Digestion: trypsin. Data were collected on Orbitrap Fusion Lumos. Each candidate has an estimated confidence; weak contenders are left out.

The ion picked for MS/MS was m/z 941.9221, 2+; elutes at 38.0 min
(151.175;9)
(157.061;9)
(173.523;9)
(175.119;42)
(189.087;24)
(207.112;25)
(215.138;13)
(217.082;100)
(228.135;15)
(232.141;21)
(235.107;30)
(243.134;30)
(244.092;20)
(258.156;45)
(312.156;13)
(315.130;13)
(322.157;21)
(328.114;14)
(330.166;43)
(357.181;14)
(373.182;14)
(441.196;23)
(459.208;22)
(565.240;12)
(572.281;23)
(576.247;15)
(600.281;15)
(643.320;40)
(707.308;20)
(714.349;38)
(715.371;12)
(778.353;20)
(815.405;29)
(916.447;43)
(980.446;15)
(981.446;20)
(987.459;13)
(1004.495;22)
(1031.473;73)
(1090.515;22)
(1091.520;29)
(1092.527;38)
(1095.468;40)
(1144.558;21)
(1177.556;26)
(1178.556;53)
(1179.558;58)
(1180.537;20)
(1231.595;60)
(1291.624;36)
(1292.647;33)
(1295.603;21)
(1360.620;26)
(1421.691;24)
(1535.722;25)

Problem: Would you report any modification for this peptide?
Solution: Yes, it is modified: oxidation on M16.

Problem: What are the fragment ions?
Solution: 175.119 [y1] | 322.157 [y2] | 565.240 [y4] | 707.308 [y6] | 778.353 [y7] | 980.446 [y9] | 1095.468 [y10] | 1295.603 [y12] | 217.082 [b2] | 330.166 [b3] | 459.208 [b4] | 258.156 [y2-CH4SO] | 373.182 [y3-CH4SO] | 572.281 [y5-CH4SO] | 643.320 [y6-CH4SO] | 714.349 [y7-CH4SO] | 815.405 [y8-CH4SO] | 916.447 [y9-CH4SO] | 1031.473 [y10-CH4SO] | 1144.558 [y11-CH4SO] | 1231.595 [y12-CH4SO] | 312.156 [b3-H2O] | 441.196 [b4-H2O] | 189.087 [a2] | 315.130 [int. AQD]

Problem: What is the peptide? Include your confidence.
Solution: SELEESIDTTAAAQDM(+15.99)R (almost certain)

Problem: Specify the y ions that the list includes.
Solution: y1, y2, y4, y6, y7, y9, y10 and y12.

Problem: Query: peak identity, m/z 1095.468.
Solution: m/z 1095.468 is labelled y10, which refers to the last 10 residues (DTTAAAQDMR), charge 1+.